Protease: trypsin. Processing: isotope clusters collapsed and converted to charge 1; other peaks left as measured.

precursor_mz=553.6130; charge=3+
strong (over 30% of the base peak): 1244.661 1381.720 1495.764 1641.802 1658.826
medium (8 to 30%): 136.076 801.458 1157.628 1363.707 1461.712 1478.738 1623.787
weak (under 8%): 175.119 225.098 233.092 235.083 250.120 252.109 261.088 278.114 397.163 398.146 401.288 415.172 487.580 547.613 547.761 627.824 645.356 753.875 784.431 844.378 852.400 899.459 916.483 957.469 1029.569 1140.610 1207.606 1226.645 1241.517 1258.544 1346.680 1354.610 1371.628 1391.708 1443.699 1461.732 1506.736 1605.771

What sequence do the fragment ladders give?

Precursor m/z 553.6130 at 3+ works out to 1657.817 Da neutral mass.

y series, C-terminal residue first, counted from water plus a proton (19.018):
y1 175.119: +156.101 = R
y3 401.288: +226.169 = perhaps L/I + L/I
y5 645.356: +244.068 = perhaps D + E (order unknown)
y6 801.458: +156.102 = R
y7 916.483: +115.025 = D
y8 1029.569: +113.086 = L/I
y9 1157.628: +128.059 = Q
y10 1244.661: +87.033 = S
y11 1381.720: +137.059 = H
y12 1495.764: +114.044 = N
How far from the last y ion to MH+? 163.06 = Y

b ladder, starting at 1.007 for a proton, read from the N-terminus:
b2 278.114: +277.107 = perhaps N + Y (order unknown)
b3 415.172: +137.058 = H
b(n) 1258.544: +843.372 = a gap of unknown composition
b(n) 1371.628: +113.084 = L/I
Last b -> MH+ - H2O (whole peptide): 269.19 = perhaps L/I + R (order unknown)

Across the two ladders, b 1371.628 to the complement of y 175.119: 113.08 = L/I

The steps fix YNHSQLDR{244.068}LLR, where a mass stands for residues that they leave open. I and L are not distinguished.

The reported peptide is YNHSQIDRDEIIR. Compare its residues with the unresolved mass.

244.068 Da is DE, whose residues add up to 244.070.
Peptide mass: 1657.817 Da (calculated).

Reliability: very strong, 99%
Annotation: y11 1381.720 | y10 1244.661 | prec 1658.826 | y12 1495.764 | y11-H2O 1363.707 | y12-NH3 1478.738 | immonium Y 136.076 | y9 1157.628 | y6 801.458 | y1 175.119 | b2-NH3 261.088 | b10 1258.544 | b3 415.172 | y8 1029.569 | prec-H2O+++ 547.613 | y10-H2O 1226.645 | y5 645.356 | y7-NH3 899.459 | b2 278.114 | y3 401.288 | b10-NH3 1241.517 | b3-H2O 397.163 | b3-NH3 398.146 | internal NH 252.109 | y7 916.483 | a2 250.120 | b11-NH3 1354.610 | y9-NH3 1140.610 | b11 1371.628 | internal HS 225.098 | y6-NH3 784.431